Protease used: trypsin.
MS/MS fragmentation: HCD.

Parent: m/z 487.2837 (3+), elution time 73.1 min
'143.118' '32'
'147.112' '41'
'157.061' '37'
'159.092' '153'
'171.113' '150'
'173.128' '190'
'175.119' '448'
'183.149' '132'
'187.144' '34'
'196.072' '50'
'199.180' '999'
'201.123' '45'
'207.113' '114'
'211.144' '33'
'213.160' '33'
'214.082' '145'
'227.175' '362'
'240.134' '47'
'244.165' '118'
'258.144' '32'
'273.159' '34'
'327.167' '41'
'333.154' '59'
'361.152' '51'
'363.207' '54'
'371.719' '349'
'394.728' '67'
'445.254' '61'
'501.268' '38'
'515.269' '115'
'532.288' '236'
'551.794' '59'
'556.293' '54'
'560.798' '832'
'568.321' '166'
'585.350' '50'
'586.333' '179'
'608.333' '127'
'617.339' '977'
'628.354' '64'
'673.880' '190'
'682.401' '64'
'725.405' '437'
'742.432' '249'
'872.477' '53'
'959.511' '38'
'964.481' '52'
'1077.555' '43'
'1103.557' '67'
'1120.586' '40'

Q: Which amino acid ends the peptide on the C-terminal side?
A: R (arginine).

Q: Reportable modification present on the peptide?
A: No reportable modification.

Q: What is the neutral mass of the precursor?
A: 1458.829 Da, i.e. (m/z − 1.00728) × 3.

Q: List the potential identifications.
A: ILIGSSFPLSGGRR
Estimated probability: 99%

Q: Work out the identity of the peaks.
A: 175.119: y(1), 742.432: y(7), 371.719: y(7)++, 445.254: y(8)++, 1120.586: y(11), 560.798: y(11)++, 617.339: y(12)++, 673.880: y(13)++, 227.175: b(2), 515.269: y(5)-NH3, 628.354: y(6)-NH3, 725.405: y(7)-NH3, 363.207: y(7)-NH3++, 872.477: y(8)-NH3, 959.511: y(9)-NH3, 1103.557: y(11)-NH3, 551.794: y(11)-H2O++, 608.333: y(12)-H2O++, 199.180: a(2), 143.118: internal IG-CO, 171.113: internal IG, 173.128: internal LS-CO, 183.149: internal PL-CO, 201.123: internal LS, 211.144: internal PL, 240.134: internal IGS-H2O, 258.144: internal IGS, 568.321: internal PLSGGR

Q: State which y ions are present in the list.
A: y1, y7, y8, y11, y12 and y13.